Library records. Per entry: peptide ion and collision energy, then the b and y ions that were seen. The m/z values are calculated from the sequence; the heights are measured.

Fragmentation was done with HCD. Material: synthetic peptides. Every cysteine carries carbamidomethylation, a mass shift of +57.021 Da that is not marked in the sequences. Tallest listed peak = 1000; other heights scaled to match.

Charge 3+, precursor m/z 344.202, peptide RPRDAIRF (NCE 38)
166.086 = 160 = y(1)
205.635 = 230 = b(3)^2
254.161 = 700 = b(2)
263.148 = 1000 = b(4)^2
298.667 = 310 = b(5)^2
322.187 = 300 = y(2)
355.209 = 210 = b(6)^2
435.271 = 210 = y(3)
437.748 = 260 = y(7)^2
506.309 = 420 = y(4)
596.326 = 70 = b(5)
621.336 = 250 = y(5)

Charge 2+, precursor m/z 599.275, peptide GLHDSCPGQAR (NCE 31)
175.119 = 60 = y(1)
246.156 = 30 = y(2)
308.172 = 220 = b(3)
423.199 = 110 = b(4)
514.222 = 1000 = y(9)^2
528.289 = 280 = y(5)
670.261 = 50 = b(6)
688.320 = 130 = y(6)
775.352 = 480 = y(7)
890.378 = 610 = y(8)
1027.437 = 50 = y(9)

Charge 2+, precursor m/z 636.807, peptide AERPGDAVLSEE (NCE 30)
148.060 = 420 = y(1)
201.087 = 40 = b(2)
277.103 = 200 = y(2)
349.167 = 40 = b(7)^2
364.135 = 320 = y(3)
398.701 = 180 = b(8)^2
455.243 = 160 = b(9)^2
477.219 = 140 = y(4)
498.759 = 110 = b(10)^2
563.280 = 50 = b(11)^2
626.289 = 220 = b(6)
697.326 = 300 = b(7)
796.395 = 1000 = b(8)
909.479 = 950 = b(9)
916.426 = 30 = y(9)
996.511 = 400 = b(10)
1072.527 = 30 = y(10)
1125.553 = 210 = b(11)

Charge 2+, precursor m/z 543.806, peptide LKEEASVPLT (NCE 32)
120.066 = 420 = y(1)
233.150 = 140 = y(2)
242.186 = 50 = b(2)
330.202 = 720 = y(3)
371.229 = 40 = b(3)
379.208 = 20 = b(7)^2
427.735 = 60 = b(8)^2
429.271 = 20 = y(4)
484.277 = 30 = b(9)^2
500.271 = 30 = b(4)
571.309 = 120 = b(5)
658.341 = 140 = b(6)
757.409 = 1000 = b(7)
854.462 = 50 = b(8)
967.546 = 70 = b(9)

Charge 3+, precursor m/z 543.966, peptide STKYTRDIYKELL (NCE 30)
132.102 = 360 = y(1)
189.087 = 320 = b(2)
245.186 = 330 = y(2)
317.182 = 40 = b(3)
369.201 = 60 = b(6)^2
374.229 = 30 = y(3)
426.714 = 150 = b(7)^2
480.245 = 70 = b(4)
483.256 = 80 = b(8)^2
502.324 = 60 = y(4)
525.303 = 30 = y(8)^2
564.788 = 130 = b(9)^2
575.827 = 230 = y(9)^2
628.835 = 340 = b(10)^2
657.359 = 1000 = y(10)^2
665.387 = 100 = y(5)
693.357 = 740 = b(11)^2
721.406 = 860 = y(11)^2
749.899 = 260 = b(12)^2
771.930 = 40 = y(12)^2
778.471 = 30 = y(6)
852.421 = 40 = b(7)
893.498 = 20 = y(7)
965.505 = 50 = b(8)
1128.568 = 80 = b(9)
1150.647 = 10 = y(9)

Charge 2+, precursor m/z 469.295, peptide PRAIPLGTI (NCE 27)
132.102 = 490 = y(1)
219.645 = 20 = b(4)^2
233.150 = 400 = y(2)
268.171 = 340 = b(5)^2
290.171 = 90 = y(3)
324.713 = 70 = b(6)^2
325.198 = 50 = b(3)
353.224 = 210 = b(7)^2
403.255 = 20 = y(4)
403.748 = 310 = b(8)^2
438.282 = 890 = b(4)
500.308 = 300 = y(5)
535.335 = 50 = b(5)
648.419 = 930 = b(6)
705.441 = 1000 = b(7)
806.488 = 480 = b(8)

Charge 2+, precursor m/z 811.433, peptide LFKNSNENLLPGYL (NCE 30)
132.102 = 40 = y(1)
261.160 = 10 = b(2)
295.165 = 210 = y(2)
352.187 = 60 = y(3)
389.255 = 10 = b(3)
449.239 = 1000 = y(4)
474.233 = 20 = b(8)^2
503.298 = 20 = b(4)
530.775 = 20 = b(9)^2
562.324 = 70 = y(5)
704.373 = 20 = b(6)
833.415 = 20 = b(7)
947.458 = 40 = b(8)
1032.536 = 20 = y(9)
1060.542 = 90 = b(9)
1173.626 = 210 = b(10)
1327.700 = 10 = b(12)

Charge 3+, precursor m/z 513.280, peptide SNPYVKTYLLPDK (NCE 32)
147.113 = 160 = y(1)
202.082 = 440 = b(2)
262.140 = 110 = y(2)
359.193 = 1000 = y(3)
472.277 = 240 = y(4)
489.287 = 100 = y(8)^2
538.821 = 70 = y(9)^2
585.361 = 120 = y(5)
620.353 = 200 = y(10)^2
668.879 = 560 = y(11)^2
748.424 = 100 = y(6)
849.472 = 200 = y(7)
977.567 = 180 = y(8)
1076.635 = 130 = y(9)
1239.698 = 30 = y(10)